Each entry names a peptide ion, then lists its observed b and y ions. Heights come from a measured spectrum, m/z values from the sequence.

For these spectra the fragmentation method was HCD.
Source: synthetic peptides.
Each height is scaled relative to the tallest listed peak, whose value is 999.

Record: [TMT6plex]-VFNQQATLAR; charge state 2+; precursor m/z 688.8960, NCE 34
-----
1202.673|140 b_9
1131.636|90 b_8
1048.553|609 y_9
1018.552|170 b_7
917.504|160 b_6
901.485|220 y_8
846.467|180 b_5
787.442|110 y_7
718.409|250 b_4
659.383|140 y_6
590.350|210 b_3
531.325|130 y_5
476.307|310 b_2
460.288|100 y_4
451.246|30 y_8^2
359.240|90 y_3
329.239|999 b_1
246.156|100 y_2
175.119|899 y_1
-----

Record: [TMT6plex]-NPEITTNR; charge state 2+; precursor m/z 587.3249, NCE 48
-----
830.437|210 y_7
784.440|60 b_5
733.384|70 y_6
683.393|150 b_4
604.341|210 y_5
570.308|799 b_3
491.257|120 y_4
441.266|60 b_2
390.210|100 y_3
344.213|999 b_1
289.162|100 y_2
175.119|529 y_1
-----

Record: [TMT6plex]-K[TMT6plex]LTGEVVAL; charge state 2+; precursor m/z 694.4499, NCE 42
-----
1086.692|20 b_6
987.624|70 b_5
593.384|50 b_7^2
587.428|30 b_1
543.850|240 b_6^2
494.316|999 b_5^2
429.794|90 b_4^2
203.139|60 y_2
132.102|50 y_1
-----

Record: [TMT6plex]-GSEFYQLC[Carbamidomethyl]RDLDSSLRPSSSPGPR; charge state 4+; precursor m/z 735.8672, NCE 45
-----
1054.541|100 b_7
1000.983|60 b_15^2
944.441|100 b_14^2
941.457|280 b_6
900.925|50 b_13^2
890.432|50 b_22^3
871.425|30 b_21^3
857.409|420 b_12^2
813.398|340 b_5
799.895|40 b_11^2
785.895|80 y_15^2
784.395|999 y_8
743.353|180 b_10^2
728.381|130 y_14^2
687.342|200 y_7
685.840|40 b_9^2
671.839|40 y_13^2
650.335|799 b_4
614.326|539 y_12^2
600.310|140 y_6
570.810|30 y_11^2
527.294|20 y_10^2
513.278|70 y_5
503.266|679 b_3
470.752|20 y_9^2
426.246|280 y_4
392.701|40 y_8^2
374.224|140 b_2
329.193|40 y_3
287.192|100 b_1
272.172|70 y_2
175.119|320 y_1
-----

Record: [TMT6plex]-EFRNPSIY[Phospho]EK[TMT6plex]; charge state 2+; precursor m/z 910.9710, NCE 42
-----
1462.729|40 y_9
1445.666|50 b_9
1159.560|40 y_7
1073.594|30 b_7
1045.517|290 y_6
960.510|60 b_6
948.464|110 y_5
873.478|20 b_5
861.432|120 y_4
776.425|470 b_4
731.868|110 y_9^2
662.382|589 b_3
658.816|30 b_8^2
658.334|30 y_8^2
537.301|40 b_7^2
506.281|300 b_2
505.318|320 y_2
480.759|70 b_6^2
376.276|999 y_1
359.213|859 b_1
-----

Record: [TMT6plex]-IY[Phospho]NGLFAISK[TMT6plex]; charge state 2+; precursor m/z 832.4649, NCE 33
-----
1321.675|150 y_9
1288.654|20 b_9
1201.622|240 b_8
1088.538|250 b_7
1078.646|110 y_8
1017.501|210 b_6
964.603|180 y_7
907.581|90 y_6
870.432|320 b_5
794.497|400 y_5
757.348|140 b_4
700.327|230 b_3
647.429|450 y_4
586.284|170 b_2
576.392|390 y_3
463.308|999 y_2
376.276|529 y_1
343.254|559 b_1
-----

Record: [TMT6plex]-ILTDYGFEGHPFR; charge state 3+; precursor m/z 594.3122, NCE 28
-----
1039.566|111 b_7
946.453|222 y_8
892.498|555 b_6
889.432|111 y_7
835.476|111 b_5
742.363|444 y_6
681.848|333 b_10^2
672.413|999 b_4
613.320|555 y_5
556.299|222 y_4
555.262|444 y_9^2
473.730|222 y_8^2
456.338|111 b_2
445.219|333 y_7^2
419.240|999 y_3
371.685|111 y_6^2
307.164|222 y_5^2
278.653|222 y_4^2
175.119|111 y_1
-----

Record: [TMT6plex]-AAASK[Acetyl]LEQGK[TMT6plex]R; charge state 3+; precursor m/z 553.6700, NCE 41
-----
1216.721|110 y_8
959.584|110 y_6
846.500|120 y_5
813.503|160 b_6
742.945|200 b_10^2
700.419|509 b_5
679.901|200 y_10^2
644.383|220 y_9^2
608.864|110 y_8^2
530.314|310 b_4
480.295|80 y_6^2
443.282|320 b_3
372.244|220 b_2
359.232|370 y_4^2
301.207|270 b_1
175.119|999 y_1
-----

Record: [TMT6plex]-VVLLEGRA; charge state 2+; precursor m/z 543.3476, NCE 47
-----
783.518|70 b_5
757.457|110 y_7
658.388|80 y_6
654.475|220 b_4
545.304|70 y_5
541.391|849 b_3
498.824|20 b_7^2
432.220|70 y_4
428.307|999 b_2
329.239|809 b_1
303.178|629 y_3
246.156|60 y_2
-----

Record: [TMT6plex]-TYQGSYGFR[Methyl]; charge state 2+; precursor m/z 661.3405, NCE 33
-----
1133.547|170 b_8
991.463|220 y_8
986.478|270 b_7
929.457|110 b_6
828.400|110 y_7
766.393|230 b_5
700.341|230 y_6
679.361|120 b_4
643.320|80 y_5
622.340|210 b_3
556.288|50 y_4
494.281|240 b_2
393.224|70 y_3
336.203|30 y_2
331.218|639 b_1
189.135|999 y_1
-----

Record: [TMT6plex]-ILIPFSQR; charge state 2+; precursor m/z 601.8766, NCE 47
-----
860.499|120 y_7
813.544|20 b_5
747.415|60 y_6
634.331|310 y_5
569.422|639 b_3
537.278|30 y_4
456.338|999 b_2
390.210|60 y_3
343.254|729 b_1
303.178|80 y_2
175.119|490 y_1
-----